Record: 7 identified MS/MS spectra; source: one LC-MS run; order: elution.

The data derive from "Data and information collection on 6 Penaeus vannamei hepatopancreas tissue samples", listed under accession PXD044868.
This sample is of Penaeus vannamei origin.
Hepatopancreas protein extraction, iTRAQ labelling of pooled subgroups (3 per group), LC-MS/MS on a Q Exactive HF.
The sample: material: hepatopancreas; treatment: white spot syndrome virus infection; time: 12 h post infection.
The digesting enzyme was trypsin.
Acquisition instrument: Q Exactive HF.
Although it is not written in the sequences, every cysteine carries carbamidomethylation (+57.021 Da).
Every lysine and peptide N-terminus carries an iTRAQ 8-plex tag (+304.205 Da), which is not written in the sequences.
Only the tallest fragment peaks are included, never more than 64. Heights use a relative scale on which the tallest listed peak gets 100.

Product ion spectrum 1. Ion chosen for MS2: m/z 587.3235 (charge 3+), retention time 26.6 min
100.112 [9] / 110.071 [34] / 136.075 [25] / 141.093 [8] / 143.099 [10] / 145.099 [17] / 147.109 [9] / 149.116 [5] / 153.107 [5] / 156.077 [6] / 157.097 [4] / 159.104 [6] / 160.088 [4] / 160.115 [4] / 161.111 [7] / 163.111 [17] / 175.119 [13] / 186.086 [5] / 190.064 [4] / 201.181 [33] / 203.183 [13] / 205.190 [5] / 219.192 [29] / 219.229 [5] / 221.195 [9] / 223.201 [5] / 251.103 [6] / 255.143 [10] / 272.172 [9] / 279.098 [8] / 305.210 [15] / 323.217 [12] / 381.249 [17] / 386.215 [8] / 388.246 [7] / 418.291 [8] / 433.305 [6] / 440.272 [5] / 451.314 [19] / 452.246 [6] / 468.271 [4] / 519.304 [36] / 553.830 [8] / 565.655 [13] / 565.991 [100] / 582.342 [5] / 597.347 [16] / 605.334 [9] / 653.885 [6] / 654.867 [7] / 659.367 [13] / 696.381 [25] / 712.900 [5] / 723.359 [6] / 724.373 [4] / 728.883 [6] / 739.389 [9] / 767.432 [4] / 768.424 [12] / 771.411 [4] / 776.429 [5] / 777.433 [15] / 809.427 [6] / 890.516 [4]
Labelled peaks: prec-CH4SO^3 565.99, y6^2 519.30, y4^2 381.25, cleaved tag 305.21, y1 175.12, b4-CH4SO 659.37, y2-NH3 255.14, y2 272.17, y8^2 605.33, y9^2 654.87, b4 723.36, b1 452.25
Putative peptide: M(ox)VGDFEGKPR
How sure: 0.99
Calculated monoisotopic mass: 1758.9548 Da | Backbone bonds with an ion: 6 of 9 | Neutral mass: 1758.949 Da

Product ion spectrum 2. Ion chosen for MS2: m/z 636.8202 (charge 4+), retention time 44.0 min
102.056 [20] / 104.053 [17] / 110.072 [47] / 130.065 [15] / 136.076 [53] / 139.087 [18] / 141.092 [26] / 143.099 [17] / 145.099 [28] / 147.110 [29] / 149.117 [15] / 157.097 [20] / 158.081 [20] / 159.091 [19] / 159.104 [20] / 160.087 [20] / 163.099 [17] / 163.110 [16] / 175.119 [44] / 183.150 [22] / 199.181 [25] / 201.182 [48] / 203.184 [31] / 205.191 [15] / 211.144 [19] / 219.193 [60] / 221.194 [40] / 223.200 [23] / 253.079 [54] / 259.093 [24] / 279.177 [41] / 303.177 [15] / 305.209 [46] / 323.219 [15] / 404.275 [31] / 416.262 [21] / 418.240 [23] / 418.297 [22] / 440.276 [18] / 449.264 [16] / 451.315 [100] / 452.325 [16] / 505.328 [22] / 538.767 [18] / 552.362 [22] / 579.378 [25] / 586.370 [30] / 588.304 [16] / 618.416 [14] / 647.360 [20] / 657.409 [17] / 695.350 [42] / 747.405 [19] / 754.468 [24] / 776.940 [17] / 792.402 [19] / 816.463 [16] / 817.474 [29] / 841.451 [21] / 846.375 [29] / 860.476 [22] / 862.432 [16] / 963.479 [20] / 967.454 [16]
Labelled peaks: H immonium 110.07, y1 175.12, y6 586.37, b13^2 846.38, y8 754.47, y4 416.26, y13^2 647.36, b5 792.40, y7 657.41, b2 449.26, y3 303.18
Putative peptide: GSIDDAICDSHTDVPAGLLAGR
How sure: 0.90
Calculated monoisotopic mass: 2543.2593 Da | Backbone bonds with an ion: 10 of 21 | Taxon: Penaeus vannamei | Neutral mass: 2543.252 Da

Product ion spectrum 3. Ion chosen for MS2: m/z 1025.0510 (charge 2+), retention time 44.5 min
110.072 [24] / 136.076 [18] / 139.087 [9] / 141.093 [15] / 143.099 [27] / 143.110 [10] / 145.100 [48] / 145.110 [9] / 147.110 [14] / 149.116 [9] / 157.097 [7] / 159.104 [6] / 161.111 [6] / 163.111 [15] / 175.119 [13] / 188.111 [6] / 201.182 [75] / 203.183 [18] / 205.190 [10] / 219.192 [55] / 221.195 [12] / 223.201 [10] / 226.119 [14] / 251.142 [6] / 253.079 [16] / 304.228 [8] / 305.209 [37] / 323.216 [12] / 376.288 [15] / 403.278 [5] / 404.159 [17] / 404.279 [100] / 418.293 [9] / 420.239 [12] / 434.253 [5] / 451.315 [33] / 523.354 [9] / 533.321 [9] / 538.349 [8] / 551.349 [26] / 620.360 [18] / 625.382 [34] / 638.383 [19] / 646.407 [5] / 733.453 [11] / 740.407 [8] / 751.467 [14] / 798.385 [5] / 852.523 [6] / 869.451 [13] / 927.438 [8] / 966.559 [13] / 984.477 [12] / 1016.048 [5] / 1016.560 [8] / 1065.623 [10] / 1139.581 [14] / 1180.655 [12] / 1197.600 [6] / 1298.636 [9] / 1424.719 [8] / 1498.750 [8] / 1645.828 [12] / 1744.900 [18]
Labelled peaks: b1 404.28, y3 625.38, y1 451.32, b2 551.35, b3 638.38, a1 376.29, b4 751.47, y5 869.45, b6 966.56, y6 984.48, y12 1645.83, b8 1180.66, b4-H2O 733.45, b7 1065.62, a2 523.35, y9 1298.64, y2 538.35, y4 740.41, y11 1498.75, b10 1424.72, y8 1197.60, b5 852.52, prec-H2O^2 1016.05
Putative peptide: VFSLTNVDEDSSK
How sure: 0.99
Calculated monoisotopic mass: 2048.0887 Da | Backbone bonds with an ion: 12 of 12 | Neutral mass: 2048.087 Da

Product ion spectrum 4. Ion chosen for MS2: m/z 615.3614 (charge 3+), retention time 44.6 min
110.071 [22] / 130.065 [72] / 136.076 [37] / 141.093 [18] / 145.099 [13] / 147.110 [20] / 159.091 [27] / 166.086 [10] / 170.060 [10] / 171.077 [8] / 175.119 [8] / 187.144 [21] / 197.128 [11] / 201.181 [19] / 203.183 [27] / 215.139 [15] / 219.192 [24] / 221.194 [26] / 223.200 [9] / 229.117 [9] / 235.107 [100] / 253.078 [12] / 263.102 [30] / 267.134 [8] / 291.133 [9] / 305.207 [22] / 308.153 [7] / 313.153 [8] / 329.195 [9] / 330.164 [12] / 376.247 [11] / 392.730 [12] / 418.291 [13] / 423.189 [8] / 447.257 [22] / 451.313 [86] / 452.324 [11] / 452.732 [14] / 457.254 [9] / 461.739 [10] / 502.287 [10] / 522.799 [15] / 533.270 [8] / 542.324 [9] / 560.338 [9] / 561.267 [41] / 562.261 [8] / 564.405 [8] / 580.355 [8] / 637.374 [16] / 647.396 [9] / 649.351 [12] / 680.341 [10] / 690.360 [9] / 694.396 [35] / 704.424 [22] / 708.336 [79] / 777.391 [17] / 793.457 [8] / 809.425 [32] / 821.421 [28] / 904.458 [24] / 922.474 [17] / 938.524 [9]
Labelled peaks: y1 451.31, Y immonium 136.08, b4 704.42, b1 418.29, b6 938.52, y2 564.41, y4 793.46
Putative peptide: LSAQYALDNLK
How sure: 0.90
Calculated monoisotopic mass: 1843.0665 Da | Backbone bonds with an ion: 6 of 10 | Taxon: Penaeus vannamei | Neutral mass: 1843.062 Da

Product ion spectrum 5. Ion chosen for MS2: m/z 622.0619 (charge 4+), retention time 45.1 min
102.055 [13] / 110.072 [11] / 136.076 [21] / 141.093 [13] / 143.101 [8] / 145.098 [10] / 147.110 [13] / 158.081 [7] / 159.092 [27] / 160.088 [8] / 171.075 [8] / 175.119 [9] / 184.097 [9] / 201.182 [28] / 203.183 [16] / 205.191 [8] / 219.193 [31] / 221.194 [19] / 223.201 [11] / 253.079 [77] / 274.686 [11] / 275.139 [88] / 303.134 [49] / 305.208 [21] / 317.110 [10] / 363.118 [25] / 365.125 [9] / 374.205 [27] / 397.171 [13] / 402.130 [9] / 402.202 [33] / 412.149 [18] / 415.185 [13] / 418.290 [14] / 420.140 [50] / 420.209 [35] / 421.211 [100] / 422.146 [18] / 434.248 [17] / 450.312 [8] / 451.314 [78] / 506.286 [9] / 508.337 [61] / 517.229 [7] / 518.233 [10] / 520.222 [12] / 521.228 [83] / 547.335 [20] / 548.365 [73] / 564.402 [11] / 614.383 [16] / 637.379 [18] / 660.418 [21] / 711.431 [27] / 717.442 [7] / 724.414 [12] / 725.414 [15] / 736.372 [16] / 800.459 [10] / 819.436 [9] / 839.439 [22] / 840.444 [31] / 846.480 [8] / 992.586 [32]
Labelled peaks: y1 451.31, W immonium 159.09, Y immonium 136.08, y2 614.38, b4 736.37, E immonium 102.06, y3 800.46, b2 506.29
Putative peptide: SNTEFTDSEIQEWYK
How sure: 0.90
Calculated monoisotopic mass: 2484.2270 Da | Backbone bonds with an ion: 5 of 14 | Taxon: Penaeus vannamei | Neutral mass: 2484.218 Da

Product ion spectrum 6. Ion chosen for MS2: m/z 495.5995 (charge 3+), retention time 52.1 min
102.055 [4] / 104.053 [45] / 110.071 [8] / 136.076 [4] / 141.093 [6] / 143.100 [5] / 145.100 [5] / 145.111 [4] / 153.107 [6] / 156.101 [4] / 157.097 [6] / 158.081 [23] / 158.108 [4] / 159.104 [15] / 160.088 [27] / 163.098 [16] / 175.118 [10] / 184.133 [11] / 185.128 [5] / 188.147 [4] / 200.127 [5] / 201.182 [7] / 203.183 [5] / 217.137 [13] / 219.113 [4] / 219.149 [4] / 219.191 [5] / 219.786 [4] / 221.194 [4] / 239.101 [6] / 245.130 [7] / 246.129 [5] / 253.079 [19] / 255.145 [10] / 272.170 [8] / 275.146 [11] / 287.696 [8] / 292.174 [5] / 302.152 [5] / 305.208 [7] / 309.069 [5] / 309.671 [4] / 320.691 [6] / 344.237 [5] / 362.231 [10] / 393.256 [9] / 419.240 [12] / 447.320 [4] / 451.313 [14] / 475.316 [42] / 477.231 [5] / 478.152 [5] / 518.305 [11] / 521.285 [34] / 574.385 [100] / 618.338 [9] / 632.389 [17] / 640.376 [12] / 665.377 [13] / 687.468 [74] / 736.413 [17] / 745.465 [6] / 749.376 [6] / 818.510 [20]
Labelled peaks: M immonium 104.05, b2 521.29, y6 736.41, y5 665.38, y3 419.24, y4 518.31, y2-NH3 255.15, y1 175.12, b3 618.34, y2 272.17, b4 749.38
Putative peptide: TDPMAFVFPR
How sure: 0.99
Calculated monoisotopic mass: 1483.7800 Da | Backbone bonds with an ion: 8 of 9 | Taxon: Penaeus vannamei | Neutral mass: 1483.777 Da

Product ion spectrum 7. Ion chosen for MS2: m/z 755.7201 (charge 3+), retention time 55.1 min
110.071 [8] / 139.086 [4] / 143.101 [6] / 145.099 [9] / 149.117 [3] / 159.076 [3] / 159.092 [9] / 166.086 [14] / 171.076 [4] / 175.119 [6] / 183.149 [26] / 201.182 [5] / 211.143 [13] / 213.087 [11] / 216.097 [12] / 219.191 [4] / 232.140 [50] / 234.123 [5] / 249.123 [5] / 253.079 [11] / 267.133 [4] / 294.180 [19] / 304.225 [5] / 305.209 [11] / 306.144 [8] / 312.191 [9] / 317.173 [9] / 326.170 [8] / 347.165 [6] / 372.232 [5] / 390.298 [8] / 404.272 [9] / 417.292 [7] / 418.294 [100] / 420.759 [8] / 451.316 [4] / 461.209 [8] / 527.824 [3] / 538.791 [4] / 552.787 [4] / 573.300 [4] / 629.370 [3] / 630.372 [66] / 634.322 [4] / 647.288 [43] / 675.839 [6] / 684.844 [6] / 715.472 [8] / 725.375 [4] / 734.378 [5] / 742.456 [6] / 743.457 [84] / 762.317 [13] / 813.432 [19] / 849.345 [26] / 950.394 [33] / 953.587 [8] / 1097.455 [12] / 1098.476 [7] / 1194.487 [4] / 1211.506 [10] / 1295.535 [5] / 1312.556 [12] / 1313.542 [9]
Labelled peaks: b1 418.29, b4 743.46, b3 630.37, y2 232.14, y5 647.29, y8 950.39, internal LP-CO 183.15, y7 849.35, internal PIT-H2O 294.18, y6 762.32, internal LP 211.14, y11 1312.56, y9 1097.46, internal TN 216.10, cleaved tag 305.21, internal PD 213.09, y10 1211.51, W immonium 159.09, internal PIT 312.19, y4 461.21, b6 953.59, internal PDL 326.17, a1 390.30, y1 175.12, y3 347.17, internal FT 249.12, y11-NH3 1295.54, internal PITNF 573.30, y10-NH3 1194.49
Putative peptide: LPDLPITNFTSDWNDGR
How sure: 0.99
Calculated monoisotopic mass: 2264.1380 Da | Backbone bonds with an ion: 14 of 16 | Taxon: Penaeus vannamei | Neutral mass: 2264.138 Da